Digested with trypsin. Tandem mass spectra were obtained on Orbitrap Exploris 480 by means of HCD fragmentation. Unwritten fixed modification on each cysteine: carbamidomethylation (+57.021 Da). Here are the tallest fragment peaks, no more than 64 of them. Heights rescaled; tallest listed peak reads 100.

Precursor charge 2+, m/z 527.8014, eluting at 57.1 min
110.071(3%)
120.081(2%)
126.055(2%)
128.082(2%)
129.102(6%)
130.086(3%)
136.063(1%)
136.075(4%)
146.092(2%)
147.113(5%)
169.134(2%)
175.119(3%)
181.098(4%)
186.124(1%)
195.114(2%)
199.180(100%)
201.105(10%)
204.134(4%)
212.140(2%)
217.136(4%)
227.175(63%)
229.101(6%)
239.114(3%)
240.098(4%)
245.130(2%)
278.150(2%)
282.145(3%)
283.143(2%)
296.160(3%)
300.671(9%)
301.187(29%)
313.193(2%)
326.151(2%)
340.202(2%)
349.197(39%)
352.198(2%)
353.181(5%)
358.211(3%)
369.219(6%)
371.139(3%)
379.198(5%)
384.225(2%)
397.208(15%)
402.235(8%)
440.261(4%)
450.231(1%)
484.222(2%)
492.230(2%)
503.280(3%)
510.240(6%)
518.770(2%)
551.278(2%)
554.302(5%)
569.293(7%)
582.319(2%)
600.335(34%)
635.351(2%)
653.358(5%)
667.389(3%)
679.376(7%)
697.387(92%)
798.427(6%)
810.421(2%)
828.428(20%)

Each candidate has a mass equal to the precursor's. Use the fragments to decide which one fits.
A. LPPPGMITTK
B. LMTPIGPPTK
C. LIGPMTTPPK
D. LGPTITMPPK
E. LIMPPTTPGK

Choice E (LIMPPTTPGK). The b and y ion matches total 1 for A, 2 for B, 3 for C, 2 for D and 11 for E.

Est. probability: 0.99
Fragment matches: 147.113 y1+; 204.134 y2+; 301.187 y3+; 402.235 y4+; 503.280 y5+; 600.335 y6+; 300.671 y6++; 697.387 y7+; 349.197 y7++; 828.428 y8+; 227.175 b2+; 129.102 y1-H2O+; 130.086 y1-NH3+; 186.124 y2-H2O+; 384.225 y4-H2O+; 582.319 y6-H2O+; 679.376 y7-H2O+; 810.421 y8-H2O+; 340.202 b3-H2O+; 199.180 a2+; 195.114 PP internal; 201.105 MP-CO internal; 217.136 IM-CO internal; 229.101 MP internal; 245.130 IM internal; 278.150 PPT-H2O internal; 296.160 PPT internal; 326.151 MPP internal; 397.208 PPTT internal; 551.278 PPTTPG internal